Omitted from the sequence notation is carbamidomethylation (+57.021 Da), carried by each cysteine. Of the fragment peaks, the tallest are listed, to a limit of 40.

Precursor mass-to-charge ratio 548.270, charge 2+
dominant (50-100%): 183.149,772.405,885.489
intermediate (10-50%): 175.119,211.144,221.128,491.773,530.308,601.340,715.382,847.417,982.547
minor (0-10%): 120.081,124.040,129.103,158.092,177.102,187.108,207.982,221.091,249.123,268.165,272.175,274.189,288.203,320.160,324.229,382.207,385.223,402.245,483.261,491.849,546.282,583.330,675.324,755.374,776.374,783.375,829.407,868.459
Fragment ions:
imm F 120.081
y1-NH3 158.092
y1 175.119
a2 221.128
b2 249.123
y2 288.203
b3 320.160
y4 546.282
y5 675.324
y6 776.374
y7-H2O 829.407
y7 847.417
Best match: TFATEEEIR, probability 0.95
Modified residues: none | Elemental formula: C47H74N12O18 | Theoretical neutral mass: 1094.5244 Da | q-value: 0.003 | Observed mass: 1094.525 Da | Specificity: one end was not made by the enzyme

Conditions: Protein cleavage by trypsin. Spectra were recorded on Q Exactive using HCD fragmentation.